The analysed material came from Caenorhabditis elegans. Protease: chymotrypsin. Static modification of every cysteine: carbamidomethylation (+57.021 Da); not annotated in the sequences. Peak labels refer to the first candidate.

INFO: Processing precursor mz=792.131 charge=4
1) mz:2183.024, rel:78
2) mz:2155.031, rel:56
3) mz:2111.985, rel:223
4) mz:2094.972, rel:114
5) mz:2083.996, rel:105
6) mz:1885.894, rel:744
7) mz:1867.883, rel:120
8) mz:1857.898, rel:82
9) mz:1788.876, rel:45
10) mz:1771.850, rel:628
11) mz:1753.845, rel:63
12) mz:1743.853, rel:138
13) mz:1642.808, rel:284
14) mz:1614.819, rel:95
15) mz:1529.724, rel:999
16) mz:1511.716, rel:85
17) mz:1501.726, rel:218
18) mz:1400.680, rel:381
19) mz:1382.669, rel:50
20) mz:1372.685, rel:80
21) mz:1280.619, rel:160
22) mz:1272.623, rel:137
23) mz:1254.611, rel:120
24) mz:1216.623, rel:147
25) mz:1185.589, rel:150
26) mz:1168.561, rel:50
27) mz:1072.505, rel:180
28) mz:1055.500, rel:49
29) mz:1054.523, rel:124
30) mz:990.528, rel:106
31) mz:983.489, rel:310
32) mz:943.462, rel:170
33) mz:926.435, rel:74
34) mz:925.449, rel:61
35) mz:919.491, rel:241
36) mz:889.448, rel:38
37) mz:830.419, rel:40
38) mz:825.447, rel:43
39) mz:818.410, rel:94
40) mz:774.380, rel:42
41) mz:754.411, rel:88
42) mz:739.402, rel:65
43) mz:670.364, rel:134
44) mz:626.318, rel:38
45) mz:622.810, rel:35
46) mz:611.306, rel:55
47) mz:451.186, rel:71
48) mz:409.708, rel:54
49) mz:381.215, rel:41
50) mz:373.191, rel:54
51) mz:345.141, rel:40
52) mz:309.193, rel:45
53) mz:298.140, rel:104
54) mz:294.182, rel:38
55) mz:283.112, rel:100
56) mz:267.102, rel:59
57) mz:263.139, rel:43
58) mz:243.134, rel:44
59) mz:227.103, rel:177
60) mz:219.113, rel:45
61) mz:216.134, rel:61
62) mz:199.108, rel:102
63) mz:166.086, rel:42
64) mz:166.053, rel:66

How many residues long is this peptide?
It has 27 residues.

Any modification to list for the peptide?
Yes, it has oxidation on M21.

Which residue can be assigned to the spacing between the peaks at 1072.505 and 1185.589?
The separation is 113.084, consistent with leucine or isoleucine (L/I) at residue mass 113.084.

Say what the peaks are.
166.086: y1
294.182: y2
381.215: y3
611.306: y5
739.402: y6
983.489: y8
1054.523: y9
1280.619: y11
670.364: b5
243.134: b6 3+
943.462: b8
1072.505: b9
1185.589: b10
1272.623: b11
1400.680: b12
1529.724: b13
1642.808: b14
1771.850: b15
1885.894: b16
2111.985: b18
2183.024: b19
919.491: y8-CH4SO
990.528: y9-CH4SO
1216.623: y11-CH4SO
925.449: b8-H2O
926.435: b8-NH3
1168.561: b10-NH3
1254.611: b11-H2O
1382.669: b12-H2O
1511.716: b13-H2O
1753.845: b15-H2O
1867.883: b16-H2O
2094.972: b18-NH3
1372.685: a12
1501.726: a13
1614.819: a14
1743.853: a15
1857.898: a16
2083.996: a18
2155.031: a19
199.108: PE-CO internal
216.134: SK internal
227.103: PE internal
298.140: PEA internal
345.141: SQE internal
373.191: PM[Oxidation]K internal

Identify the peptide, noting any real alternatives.
ERLRDGTDEISQELENPEAPM[Oxidation]KTESKF
Match probability: 0.99

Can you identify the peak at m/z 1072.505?
Identity of m/z 1072.505: b9 - the first 9 residues (ERLRDGTDE), charge 1+.

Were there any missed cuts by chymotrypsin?
2, namely after L3 and L14.

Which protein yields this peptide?
Large ribosomal subunit protein bL28m (mrpl-28, O76606), residues 263 to 289.